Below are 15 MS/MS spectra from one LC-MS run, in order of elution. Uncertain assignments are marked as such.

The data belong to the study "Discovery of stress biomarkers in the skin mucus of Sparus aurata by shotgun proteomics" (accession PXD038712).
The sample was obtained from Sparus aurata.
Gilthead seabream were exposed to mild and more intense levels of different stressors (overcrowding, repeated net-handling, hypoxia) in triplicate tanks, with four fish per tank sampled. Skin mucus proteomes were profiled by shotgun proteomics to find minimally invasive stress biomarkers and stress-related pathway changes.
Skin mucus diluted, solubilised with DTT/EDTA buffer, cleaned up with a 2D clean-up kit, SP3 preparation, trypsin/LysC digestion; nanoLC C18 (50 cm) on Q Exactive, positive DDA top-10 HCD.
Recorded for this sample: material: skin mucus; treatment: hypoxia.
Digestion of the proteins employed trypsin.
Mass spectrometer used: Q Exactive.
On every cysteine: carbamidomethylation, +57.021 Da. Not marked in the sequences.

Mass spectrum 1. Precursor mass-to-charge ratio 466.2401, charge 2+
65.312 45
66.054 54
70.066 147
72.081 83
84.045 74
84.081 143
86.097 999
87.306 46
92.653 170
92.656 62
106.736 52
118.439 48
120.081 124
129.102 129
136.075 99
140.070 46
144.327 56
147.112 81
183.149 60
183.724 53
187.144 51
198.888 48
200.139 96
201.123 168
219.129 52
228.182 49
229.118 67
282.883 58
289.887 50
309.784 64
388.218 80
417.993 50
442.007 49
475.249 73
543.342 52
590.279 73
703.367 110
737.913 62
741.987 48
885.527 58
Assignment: IDIDSPSGK, high
Modifications: none; Source protein: AHNAK nucleoprotein (AHNAK, A0A671VWS5)
Assignments:
147.112 → y(1)
388.218 → y(4)
475.249 → y(5)
590.279 → y(6)
703.367 → y(7)
229.118 → b(2)
129.102 → y(1)-H2O
201.123 → a(2)
70.066 → Imm-P
84.081 → Imm-K-NH3
86.097 → Imm-L/I

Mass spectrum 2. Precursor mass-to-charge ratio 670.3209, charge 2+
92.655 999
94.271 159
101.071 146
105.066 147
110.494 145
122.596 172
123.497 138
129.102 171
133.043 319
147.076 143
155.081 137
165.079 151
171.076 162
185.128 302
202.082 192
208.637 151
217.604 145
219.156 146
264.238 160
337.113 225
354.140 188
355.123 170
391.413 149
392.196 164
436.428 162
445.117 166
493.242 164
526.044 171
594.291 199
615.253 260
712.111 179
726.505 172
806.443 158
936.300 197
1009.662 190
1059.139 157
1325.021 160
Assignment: QSCSAVITTMNK, fairly high
Modifications: only the fixed ones; Source protein: Dynactin subunit 1 (DCTN1, A0A671VQY2)
Assignments:
392.196 → y(3)
493.242 → y(4)
594.291 → y(5)
806.443 → y(7)
129.102 → y(1)-H2O
615.253 → b(6)-H2O
101.071 → a(1)
133.043 → Imm-C(cam)

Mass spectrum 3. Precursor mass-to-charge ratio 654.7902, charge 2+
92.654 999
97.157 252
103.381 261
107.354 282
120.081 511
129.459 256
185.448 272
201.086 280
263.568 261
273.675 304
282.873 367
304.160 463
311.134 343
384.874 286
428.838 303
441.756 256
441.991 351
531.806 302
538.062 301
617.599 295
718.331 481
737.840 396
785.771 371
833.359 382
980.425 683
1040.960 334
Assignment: EAGAFDDAVEER, fairly high
Modifications: none; Source protein: RB binding protein 7, chromatin remodeling factor (RBBP7, A0A671U9S8)
Assignments:
304.160 → y(2)
718.331 → y(6)
833.359 → y(7)
980.425 → y(8)
201.086 → b(2)
311.134 → b(4)-H2O
120.081 → Imm-F

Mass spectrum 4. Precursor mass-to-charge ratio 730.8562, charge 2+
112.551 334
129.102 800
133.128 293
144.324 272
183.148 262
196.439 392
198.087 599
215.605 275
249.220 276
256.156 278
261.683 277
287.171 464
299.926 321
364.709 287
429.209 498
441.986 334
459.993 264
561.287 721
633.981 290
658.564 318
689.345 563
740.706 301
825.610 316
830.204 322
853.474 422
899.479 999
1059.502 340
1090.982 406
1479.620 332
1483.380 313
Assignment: GTGVSCPIGAGKDEL, fairly high
Modifications: only the fixed ones; Source protein: Mitochondrial peptide methionine sulfoxide reductase (msrab, A0A671VAG4)
Assignments:
561.287 → y(5)
689.345 → y(7)
899.479 → y(9)
1059.502 → y(10)
198.087 → b(3)-H2O

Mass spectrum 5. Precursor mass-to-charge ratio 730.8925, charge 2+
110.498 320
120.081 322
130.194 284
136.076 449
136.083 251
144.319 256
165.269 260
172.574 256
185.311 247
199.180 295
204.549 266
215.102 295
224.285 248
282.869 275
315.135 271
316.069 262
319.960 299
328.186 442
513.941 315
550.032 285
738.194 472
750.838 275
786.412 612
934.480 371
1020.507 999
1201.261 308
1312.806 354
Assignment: VDLLSFTGSTHVGK, fairly high
Modifications: none; Source protein: aldehyde dehydrogenase (NAD(+)) (ALDH7A1, A0A671URL5)
Assignments:
786.412 → y(8)
1020.507 → y(10)
215.102 → b(2)
328.186 → b(3)
120.081 → Imm-F

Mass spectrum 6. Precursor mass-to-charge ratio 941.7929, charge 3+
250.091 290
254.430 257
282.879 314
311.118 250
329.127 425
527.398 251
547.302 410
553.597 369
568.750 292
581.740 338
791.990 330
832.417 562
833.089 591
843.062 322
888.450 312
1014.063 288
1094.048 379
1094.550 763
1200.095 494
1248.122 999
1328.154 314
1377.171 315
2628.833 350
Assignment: APCPPNPINRPTYQGSNPISDVWSR, low
Assignments:
547.302 → y(4)
1094.048 → y(19)++
1248.122 → y(22)++
1328.154 → y(23)++
329.127 → b(3)
832.417 → b(15)++
311.118 → b(3)-H2O
1094.550 → y(19)++ isotope

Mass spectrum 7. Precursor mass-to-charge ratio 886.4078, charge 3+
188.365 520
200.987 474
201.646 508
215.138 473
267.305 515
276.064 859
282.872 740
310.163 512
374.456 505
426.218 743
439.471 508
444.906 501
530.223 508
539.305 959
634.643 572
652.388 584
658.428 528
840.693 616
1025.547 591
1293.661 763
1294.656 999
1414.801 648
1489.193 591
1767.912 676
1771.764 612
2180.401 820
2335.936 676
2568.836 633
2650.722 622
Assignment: LECDWEEITSTGPDGDTVILHNR, low
Assignments:
426.218 → y(3)
539.305 → y(4)
652.388 → y(5)
1293.661 → y(12)
215.138 → a(2)
1294.656 → y(12) isotope

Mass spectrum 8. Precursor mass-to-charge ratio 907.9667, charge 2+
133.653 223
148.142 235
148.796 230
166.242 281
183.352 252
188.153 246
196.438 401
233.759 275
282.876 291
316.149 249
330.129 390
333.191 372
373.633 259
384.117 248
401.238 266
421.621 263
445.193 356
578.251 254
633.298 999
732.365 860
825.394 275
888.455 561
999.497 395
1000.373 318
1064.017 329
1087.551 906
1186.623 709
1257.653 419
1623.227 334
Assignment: LSVEEAVAQGVVGNEWK, fairly high
Modifications: none; Source protein: Epiplakin 1 (EPPK1, A0A671YTV5)
Assignments:
333.191 → y(2)
633.298 → y(5)
732.365 → y(6)
888.455 → y(8)
1087.551 → y(10)
1186.623 → y(11)
1257.653 → y(12)
316.149 → SVE internal
330.129 → EEA internal
445.193 → SVEE internal

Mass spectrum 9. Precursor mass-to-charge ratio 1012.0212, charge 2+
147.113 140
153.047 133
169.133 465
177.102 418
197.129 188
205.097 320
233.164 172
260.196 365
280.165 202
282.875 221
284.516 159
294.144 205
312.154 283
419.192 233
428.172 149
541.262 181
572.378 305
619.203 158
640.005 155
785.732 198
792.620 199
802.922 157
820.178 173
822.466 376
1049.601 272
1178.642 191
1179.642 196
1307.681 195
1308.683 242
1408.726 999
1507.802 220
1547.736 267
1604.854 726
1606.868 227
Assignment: GFVDPVTEENLSYAQLLK, high
Modifications: none; Source protein: Plectin b (LOC115567390, A0A671WSJ2)
Assignments:
147.113 → y(1)
260.196 → y(2)
572.378 → y(5)
822.466 → y(7)
1049.601 → y(9)
1178.642 → y(10)
1307.681 → y(11)
1408.726 → y(12)
1507.802 → y(13)
1604.854 → y(14)
802.922 → y(14)++
205.097 → b(2)
419.192 → b(4)
177.102 → a(2)
169.133 → PV-CO internal
197.129 → PV internal
312.154 → VDP internal
1179.642 → y(10) isotope
1308.683 → y(11) isotope

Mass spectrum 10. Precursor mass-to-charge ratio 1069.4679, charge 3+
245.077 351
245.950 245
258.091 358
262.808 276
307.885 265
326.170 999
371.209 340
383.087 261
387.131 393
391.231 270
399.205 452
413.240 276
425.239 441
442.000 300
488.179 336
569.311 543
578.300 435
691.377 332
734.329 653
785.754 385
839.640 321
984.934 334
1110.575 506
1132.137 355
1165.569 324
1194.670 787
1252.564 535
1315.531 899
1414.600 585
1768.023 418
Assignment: APMVAVEEEDDEVPDLVENFDEASKDEAN, low
Assignments:
734.329 → y(7)
399.205 → b(4)
569.311 → b(6)
1315.531 → b(12)
1414.600 → b(13)
371.209 → a(4)
326.170 → EVP internal
425.239 → VPDL internal

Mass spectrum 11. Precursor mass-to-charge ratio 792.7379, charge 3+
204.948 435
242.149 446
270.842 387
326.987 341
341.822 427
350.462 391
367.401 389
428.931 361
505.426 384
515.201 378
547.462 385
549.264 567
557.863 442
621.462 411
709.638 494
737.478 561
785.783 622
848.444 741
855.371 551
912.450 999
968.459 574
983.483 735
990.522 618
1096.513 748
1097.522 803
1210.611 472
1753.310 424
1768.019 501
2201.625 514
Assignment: NYHPNTQIQILAAGAETM(+15.99)LFK, fairly high
Modifications: oxidation on M18; Source protein: Scinderin like a (scinla, A0A671V506)
Assignments:
912.450 → y(8)
983.483 → y(9)
855.371 → b(7)
968.459 → b(8)
1096.513 → b(9)
848.444 → y(8)-CH4SO
990.522 → y(10)-CH4SO
1097.522 → b(9) isotope

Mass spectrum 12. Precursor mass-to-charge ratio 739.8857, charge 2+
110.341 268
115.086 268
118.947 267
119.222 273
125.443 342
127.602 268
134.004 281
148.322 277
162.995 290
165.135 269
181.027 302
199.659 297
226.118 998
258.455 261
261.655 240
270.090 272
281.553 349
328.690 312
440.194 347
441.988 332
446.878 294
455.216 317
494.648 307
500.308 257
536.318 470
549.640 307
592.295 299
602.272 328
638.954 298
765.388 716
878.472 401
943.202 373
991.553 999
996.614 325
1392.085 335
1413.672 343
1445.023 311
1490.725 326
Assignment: DFPQLLNDTFLR, fairly high
Modifications: none; Source protein: Uroporphyrinogen decarboxylase (UROD, A0A671WWX7)
Assignments:
536.318 → y(4)
765.388 → y(6)
878.472 → y(7)
991.553 → y(8)

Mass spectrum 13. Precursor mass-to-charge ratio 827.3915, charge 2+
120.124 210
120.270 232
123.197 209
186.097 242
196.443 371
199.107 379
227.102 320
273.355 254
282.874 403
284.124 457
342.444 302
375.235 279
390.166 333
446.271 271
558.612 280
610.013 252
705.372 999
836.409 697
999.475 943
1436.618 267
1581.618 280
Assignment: (-17.03)-QFLGPEYMGAMASLR, fairly high
Modifications: cyclisation to pyroglutamate on the N-terminus
Assignments:
375.235 → y(3)
446.271 → y(4)
705.372 → y(7)
836.409 → y(8)
999.475 → y(9)
284.124 → GPE internal
390.166 → PEY internal

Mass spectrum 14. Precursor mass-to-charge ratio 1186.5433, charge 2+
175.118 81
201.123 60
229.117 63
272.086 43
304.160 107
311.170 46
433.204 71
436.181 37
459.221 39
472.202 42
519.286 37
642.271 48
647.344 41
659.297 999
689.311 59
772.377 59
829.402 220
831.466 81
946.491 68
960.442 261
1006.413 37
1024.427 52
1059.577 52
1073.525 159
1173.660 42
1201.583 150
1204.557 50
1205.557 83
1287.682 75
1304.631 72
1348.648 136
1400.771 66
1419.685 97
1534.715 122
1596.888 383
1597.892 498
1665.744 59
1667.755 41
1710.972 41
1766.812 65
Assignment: DLFTETMDAFQIMGIPEEER, high
Modifications: none; Source protein: Myosin-9 (MYH9, A0A671YDP7)
Assignments:
175.118 → y(1)
304.160 → y(2)
433.204 → y(3)
659.297 → y(5)
772.377 → y(6)
829.402 → y(7)
960.442 → y(8)
1073.525 → y(9)
1201.583 → y(10)
1348.648 → y(11)
1419.685 → y(12)
1534.715 → y(13)
1665.744 → y(14)
1766.812 → y(15)
229.117 → b(2)
1024.427 → b(9)
642.271 → y(5)-NH3
459.221 → b(4)-H2O
689.311 → b(6)-H2O
1006.413 → b(9)-H2O
201.123 → a(2)

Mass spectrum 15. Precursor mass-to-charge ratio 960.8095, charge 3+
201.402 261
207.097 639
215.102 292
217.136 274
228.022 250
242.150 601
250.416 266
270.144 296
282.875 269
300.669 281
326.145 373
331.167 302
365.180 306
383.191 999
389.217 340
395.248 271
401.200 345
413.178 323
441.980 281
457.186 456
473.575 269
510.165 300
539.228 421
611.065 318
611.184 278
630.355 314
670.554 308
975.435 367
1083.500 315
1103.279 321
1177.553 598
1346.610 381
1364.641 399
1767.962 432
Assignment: GLAFIQDPDGYWIEILSPNNMVSITS, low
Assignments:
207.097 → y(2)
242.150 → b(3)
389.217 → b(4)
630.355 → b(6)
1177.553 → b(11)
1346.610 → b(12)-NH3
326.145 → PNN internal
413.178 → SPNN internal
457.186 → PNNM internal